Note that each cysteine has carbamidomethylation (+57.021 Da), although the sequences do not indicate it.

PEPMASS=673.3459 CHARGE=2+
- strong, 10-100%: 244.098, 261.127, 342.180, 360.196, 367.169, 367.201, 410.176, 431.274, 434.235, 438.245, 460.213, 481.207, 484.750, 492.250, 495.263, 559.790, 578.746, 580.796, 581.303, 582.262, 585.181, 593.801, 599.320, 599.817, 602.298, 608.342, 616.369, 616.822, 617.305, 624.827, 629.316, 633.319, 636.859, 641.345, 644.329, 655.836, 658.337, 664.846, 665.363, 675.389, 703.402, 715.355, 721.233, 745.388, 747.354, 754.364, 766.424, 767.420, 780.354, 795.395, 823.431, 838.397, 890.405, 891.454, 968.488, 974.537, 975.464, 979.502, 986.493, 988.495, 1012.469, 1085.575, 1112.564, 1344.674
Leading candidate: LM[Oxidation]VYGTGGLAYGK
Assignment confidence: very high, 99%
Alternatives: none found
PTMs: oxidation on M2
Molecular formula: C61H96N14O18S
Monoisotopic mass: 1344.6748 Da
Error: +1.8 ppm
Intensity explained: 41%
Bond coverage: 7 of 12
Protein match: Omp31-1, outer membrane protein, 31 kDa (omp31-1, F8WJS1)
Position in protein: 165-177
Protein's organism: Brucella abortus
Marked peaks: 367.201 y(3), 608.342 y(6), 665.363 y(7), 766.424 y(8), 823.431 y(9), 986.493 y(10), 1085.575 y(11), 261.127 b(2), 360.196 b(3), 979.502 b(10), 968.488 y(10)-H2O, 484.750 y(10)-H2O++, 342.180 b(3)-H2O, 641.345 prec-CH4SO++, 410.176 int(M[Oxidation]VY)

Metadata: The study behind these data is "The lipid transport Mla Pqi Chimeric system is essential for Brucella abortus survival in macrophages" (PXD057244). Derived from Brucella abortus. Cells lysed with DDM buffer and sonicated; avidin blocking; MpcA-StrepTag affinity purification on MagStrep XT beads; FASP tryptic digestion; LC-MS/MS on a timsTOF Pro. Sample conditions: material: cell lysate; extract: Strep-tag affinity pull-down of MpcA (MagStrep XT beads). Digestion enzyme: trypsin. The instrument in this experiment was timsTOF Pro.